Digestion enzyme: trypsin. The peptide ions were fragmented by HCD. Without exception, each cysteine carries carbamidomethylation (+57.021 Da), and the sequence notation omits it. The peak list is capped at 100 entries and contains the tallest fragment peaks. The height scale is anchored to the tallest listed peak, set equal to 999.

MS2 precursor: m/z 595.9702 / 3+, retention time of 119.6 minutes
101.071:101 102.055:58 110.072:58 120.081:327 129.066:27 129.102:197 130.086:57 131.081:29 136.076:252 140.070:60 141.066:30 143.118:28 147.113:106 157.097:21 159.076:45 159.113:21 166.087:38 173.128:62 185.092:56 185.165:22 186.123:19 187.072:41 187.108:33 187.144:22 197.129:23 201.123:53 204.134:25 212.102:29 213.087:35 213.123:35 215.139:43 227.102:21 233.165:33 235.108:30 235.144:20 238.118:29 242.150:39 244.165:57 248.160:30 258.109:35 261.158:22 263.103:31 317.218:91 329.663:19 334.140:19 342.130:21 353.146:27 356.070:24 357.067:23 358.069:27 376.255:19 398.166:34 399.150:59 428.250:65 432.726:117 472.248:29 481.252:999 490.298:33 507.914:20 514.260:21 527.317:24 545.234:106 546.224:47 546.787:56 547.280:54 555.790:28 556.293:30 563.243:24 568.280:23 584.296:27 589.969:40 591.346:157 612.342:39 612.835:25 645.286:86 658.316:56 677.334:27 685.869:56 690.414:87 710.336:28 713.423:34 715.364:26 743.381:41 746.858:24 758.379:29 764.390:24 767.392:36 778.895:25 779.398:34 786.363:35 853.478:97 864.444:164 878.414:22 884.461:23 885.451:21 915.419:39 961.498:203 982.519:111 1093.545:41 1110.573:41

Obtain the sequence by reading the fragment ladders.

With m/z 595.9702 and charge 3+, the precursor has a neutral mass of 1784.889 Da.

The y ions, taken from the C-terminus, build up from water plus a proton (19.018):
y1 147.113: +128.095 = K
y2 248.160: +101.047 = T
y3 376.255: +128.095 = K
y4 490.298: +114.043 = N
y5 591.346: +101.048 = T
y6 690.414: +99.068 = V
y7 853.478: +163.064 = Y
y8 982.519: +129.041 = E
y9 1110.573: +128.054 = Q
From the last y ion to the intact peptide (MH+): 675.32 = a stretch of undetermined residues

Partial sequence: (675.32 Da)QEYVTNKTK.

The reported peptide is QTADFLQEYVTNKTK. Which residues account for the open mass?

The gap of 675.32 is QTADFL, calculated 675.323.
Peptide mass: 1784.894 Da (calculated).

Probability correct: 99%
Explained peaks: 101.071 (a1), 102.055 (imm E), 120.081 (imm F), 129.102 (y1-H2O), 130.086 (y1-NH3), 136.076 (imm Y), 147.113 (y1), 212.102 (b2-H2O), 213.087 (b2-NH3), 248.160 (y2), 334.140 (int. ADF), 376.255 (y3), 398.166 (b4-H2O), 399.150 (b4-NH3), 490.298 (y4), 545.234 (b5-H2O), 546.224 (b5-NH3), 546.787 (y9-H2O++), 547.280 (y9-NH3++), 555.790 (y9++), 556.293 (y9++ isotope), 563.243 (b5), 589.969 (parent-H2O+++), 591.346 (y5), 658.316 (b6-H2O), 685.869 (y11++), 690.414 (y6), 743.381 (y12++), 778.895 (y13++), 779.398 (y13++ isotope), 853.478 (y7), 915.419 (b8-H2O), 982.519 (y8), 1093.545 (y9-NH3), 1110.573 (y9)